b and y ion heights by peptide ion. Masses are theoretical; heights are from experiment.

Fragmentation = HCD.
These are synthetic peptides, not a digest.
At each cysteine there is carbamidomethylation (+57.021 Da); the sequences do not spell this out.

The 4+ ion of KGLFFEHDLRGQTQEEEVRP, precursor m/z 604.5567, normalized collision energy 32
BEGIN PEAKS
596.30:100 b15+++
371.24:89 y3
758.37:82 y6
629.33:77 y5
500.28:57 y4
721.37:57 y12++
778.89:54 y13++
763.04:52 y19+++
847.42:41 y14++
706.34:38 y17+++
565.28:38 y14+++
722.39:35 b6
116.07:33 y1
765.40:31 b13++
272.17:28 y2
510.60:27 b13+++
553.29:27 b14+++
544.28:21 b9++
657.32:20 y16+++
829.43:19 b14++
430.23:19 b7++
714.87:18 b12++
446.28:16 b4
487.74:15 b8++
911.94:15 y15++
593.34:14 b5
985.47:13 y16++
893.95:12 b15++
886.43:10 y7
744.03:9 y18+++
664.83:9 y11++
639.31:7 b16+++
299.21:7 b3
476.92:7 b12+++
1059.01:6 y17++
186.12:6 b2
608.29:5 y15+++
622.33:5 b10++
987.47:5 y8
494.24:3 y8++
END PEAKS

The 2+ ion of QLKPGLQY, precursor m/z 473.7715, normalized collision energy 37
BEGIN PEAKS
182.08:100 y1
637.40:24 b6
705.39:20 y6
577.30:20 y5
524.32:16 b5
242.15:16 b2
383.23:4 b7++
765.46:3 b7
370.24:1 b3
818.48:1 y7
423.22:1 y3
END PEAKS

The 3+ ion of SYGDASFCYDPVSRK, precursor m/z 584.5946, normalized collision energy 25
BEGIN PEAKS
751.34:100 y13++
665.32:11 y11++
251.10:9 b2
586.37:8 y5
722.83:6 y12++
629.80:5 y10++
832.87:3 y14++
293.69:2 y5++
1024.49:2 y8
586.28:2 y9++
864.46:2 y7
701.39:2 y6
308.12:1 b3
512.75:1 y8++
423.15:1 b4
390.25:1 y3
1171.56:1 y9
1166.41:1 b10
147.11:1 y1
489.31:1 y4
494.19:1 b5
581.22:1 b6
432.73:1 y7++
888.32:1 b8
351.20:1 y6++
303.21:1 y2
END PEAKS

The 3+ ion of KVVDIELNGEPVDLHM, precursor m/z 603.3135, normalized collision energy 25
BEGIN PEAKS
711.35:100 y6
356.18:73 y6++
684.39:24 b6
555.35:17 b5
797.48:15 b7
484.77:13 b9++
1097.58:12 b10
968.54:11 b9
911.52:9 b8
515.23:8 y4
327.24:7 b3
897.41:7 y8
549.30:6 b10++
614.30:6 y5
287.12:6 y2
442.27:4 b4
400.20:4 y3
1011.46:4 y9
456.26:4 b8++
399.24:2 b7++
342.70:2 b6++
562.77:2 y10++
150.06:2 y1
840.39:2 y7
228.17:1 b2
420.70:1 y7++
END PEAKS

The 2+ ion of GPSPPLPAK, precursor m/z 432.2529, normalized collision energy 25
BEGIN PEAKS
622.39:100 y6
709.42:65 y7
242.11:54 b3
155.08:50 b2
525.34:42 y5
311.70:40 y6++
315.20:36 y3
403.74:14 y8++
549.30:13 b6
147.11:13 y1
355.22:11 y7++
428.29:6 y4
339.17:3 b4
263.17:3 y5++
218.15:2 y2
END PEAKS

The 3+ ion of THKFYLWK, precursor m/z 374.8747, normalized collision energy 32
BEGIN PEAKS
333.19:100 y2
239.11:71 b2
147.11:60 y1
446.28:32 y3
514.28:21 b4
367.21:17 b3
609.34:13 y4
756.41:10 y5
511.28:9 y7++
677.34:8 b5
884.50:4 y6
395.72:3 b6++
223.64:3 y3++
790.42:3 b6
339.17:2 b5++
305.17:2 y4++
442.76:2 y6++
257.64:2 b4++
END PEAKS

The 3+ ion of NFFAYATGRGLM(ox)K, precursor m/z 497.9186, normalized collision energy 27
BEGIN PEAKS
615.82:100 y11++
542.28:65 y10++
506.77:37 y9++
262.12:16 b2
425.23:12 y8++
849.46:10 y8
689.35:8 y12++
778.42:8 y7
409.19:8 b3
1012.52:5 y9
677.38:5 y6
147.11:4 y1
389.72:3 y7++
294.15:2 y2
1083.56:1 y10
464.25:1 y4
480.22:1 b4
339.19:1 y6++
1085.52:1 b10
END PEAKS

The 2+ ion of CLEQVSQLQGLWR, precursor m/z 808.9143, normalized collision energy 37
BEGIN PEAKS
987.54:100 y8
274.12:52 b2
403.16:44 b3
1086.61:42 y9
1343.71:29 y11
531.30:27 y4
1214.66:27 y10
175.12:24 y1
772.45:23 y6
659.36:21 y5
361.20:15 y2
900.51:14 y7
531.22:11 b4
474.28:3 y3
630.29:3 b5
1456.79:1 y12
END PEAKS

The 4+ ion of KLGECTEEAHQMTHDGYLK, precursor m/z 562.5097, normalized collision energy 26
BEGIN PEAKS
706.98:100 y18+++
669.28:76 y17+++
663.28:72 b17+++
715.33:64 y12++
650.81:61 y11++
615.29:57 y10++
607.26:47 y15+++
595.31:44 y5
910.39:44 y15++
830.38:41 y14++
147.11:40 y1
779.85:39 y13++
434.21:36 y11+++
642.29:28 b11++
700.98:27 b18+++
608.93:26 b16+++
1003.42:26 y17++
410.53:24 y10+++
947.41:21 b8
588.28:21 b5
818.37:19 b7
480.28:19 y4
689.33:17 b6
994.42:17 b17++
546.76:17 y9++
242.19:16 b2
758.33:16 b13++
732.37:16 y6
589.92:15 b15+++
366.69:15 y6++
551.58:14 b14+++
477.22:8 y12+++
650.28:8 y16+++
833.42:8 y7
428.25:7 b4
482.73:7 y8++
578.26:6 b10++
964.46:5 y8
260.20:4 y2
294.64:3 b5++
END PEAKS

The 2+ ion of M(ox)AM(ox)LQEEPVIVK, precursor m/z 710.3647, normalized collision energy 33
BEGIN PEAKS
366.12:100 b3
555.39:85 y5
219.08:65 b2
246.18:55 y2
813.47:53 y7
147.11:53 y1
1054.61:49 y9
941.53:49 y8
359.27:39 y3
684.43:28 y6
1201.65:21 y10
865.34:12 b7
607.26:11 b5
479.20:10 b4
END PEAKS

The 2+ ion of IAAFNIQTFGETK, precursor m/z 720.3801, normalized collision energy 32
BEGIN PEAKS
185.13:100 b2
810.40:60 y7
256.17:59 b3
1037.53:56 y9
682.34:55 y6
923.48:42 y8
581.29:31 y5
1255.63:31 y11
434.22:30 y4
1184.59:30 y10
248.16:26 y2
1326.67:14 y12
517.28:12 b5
147.11:6 y1
630.36:5 b6
377.20:4 y3
403.23:3 b4
628.32:2 y11++
592.80:2 y10++
519.27:1 y9++
462.25:1 y8++
END PEAKS

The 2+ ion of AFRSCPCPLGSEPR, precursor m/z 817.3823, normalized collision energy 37
BEGIN PEAKS
272.17:100 y2
175.12:27 y1
1012.49:19 y9
755.40:16 y7
219.11:13 b2
375.21:7 b3
545.27:7 y5
622.28:6 b5
1259.55:6 y11
END PEAKS